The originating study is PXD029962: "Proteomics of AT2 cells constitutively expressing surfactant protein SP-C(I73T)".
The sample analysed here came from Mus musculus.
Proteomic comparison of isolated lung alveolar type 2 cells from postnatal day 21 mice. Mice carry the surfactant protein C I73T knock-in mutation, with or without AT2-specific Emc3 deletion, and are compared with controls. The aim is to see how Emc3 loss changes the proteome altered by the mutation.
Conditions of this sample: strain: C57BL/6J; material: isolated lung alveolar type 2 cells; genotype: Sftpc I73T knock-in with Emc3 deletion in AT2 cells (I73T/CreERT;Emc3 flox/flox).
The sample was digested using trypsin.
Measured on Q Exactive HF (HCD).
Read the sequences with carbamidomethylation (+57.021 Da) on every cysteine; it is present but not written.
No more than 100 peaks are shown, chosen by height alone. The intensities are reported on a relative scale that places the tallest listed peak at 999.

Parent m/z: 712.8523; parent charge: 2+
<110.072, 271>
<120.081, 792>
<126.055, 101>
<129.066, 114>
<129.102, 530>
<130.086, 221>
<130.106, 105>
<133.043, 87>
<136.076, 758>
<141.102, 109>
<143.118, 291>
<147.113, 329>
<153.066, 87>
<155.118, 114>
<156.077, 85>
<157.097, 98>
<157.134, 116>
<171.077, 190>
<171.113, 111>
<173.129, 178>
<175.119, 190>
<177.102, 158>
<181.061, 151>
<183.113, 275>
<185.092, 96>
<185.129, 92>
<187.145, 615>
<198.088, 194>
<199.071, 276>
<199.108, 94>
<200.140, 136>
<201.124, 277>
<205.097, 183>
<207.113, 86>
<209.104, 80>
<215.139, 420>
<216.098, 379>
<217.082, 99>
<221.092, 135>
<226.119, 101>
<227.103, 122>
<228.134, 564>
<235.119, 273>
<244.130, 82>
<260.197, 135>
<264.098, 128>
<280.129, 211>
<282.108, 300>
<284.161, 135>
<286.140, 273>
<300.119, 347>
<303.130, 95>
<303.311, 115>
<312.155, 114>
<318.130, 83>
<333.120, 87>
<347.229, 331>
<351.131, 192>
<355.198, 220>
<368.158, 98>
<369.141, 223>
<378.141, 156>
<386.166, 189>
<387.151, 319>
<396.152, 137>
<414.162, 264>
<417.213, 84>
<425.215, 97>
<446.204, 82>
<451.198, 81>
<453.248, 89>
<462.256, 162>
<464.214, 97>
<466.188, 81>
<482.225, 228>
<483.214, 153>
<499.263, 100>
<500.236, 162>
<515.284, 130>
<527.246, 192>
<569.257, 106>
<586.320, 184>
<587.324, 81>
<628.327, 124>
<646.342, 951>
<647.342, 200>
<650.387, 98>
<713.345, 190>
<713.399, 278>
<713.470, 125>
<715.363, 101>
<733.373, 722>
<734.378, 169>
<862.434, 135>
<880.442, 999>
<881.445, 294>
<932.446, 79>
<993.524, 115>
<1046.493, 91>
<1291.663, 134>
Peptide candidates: {"ESTNIFSPSDSLK": "secure"}
Mods: none | Chemical formula: C61H97N15O24 | Intensity explained: 40% | Cleavages seen: 10 of 12 | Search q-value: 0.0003 | Source protein: Ataxin-10 (Atxn10, P28658) | Protein positions: 346-358 | Taxon: Mus musculus
Fragment annotation: 147.113 [y1], 260.197 [y2], 347.229 [y3], 462.256 [y4], 646.342 [y6], 733.373 [y7], 880.442 [y8], 993.524 [y9], 217.082 [b2], 318.130 [b3], 129.102 [y1-18], 130.086 [y1-17], 628.327 [y6-18], 715.363 [y7-18], 862.434 [y8-18], 199.071 [b2-18], 300.119 [b3-18], 414.162 [b4-18], 527.246 [b5-18], 303.130 [internal STN], 387.151 [internal SPSD], 500.236 [internal PSDSL], 120.081 [immonium F], 130.106 [y1-18+i], 647.342 [y6+i], 734.378 [y7+i], 881.445 [y8+i]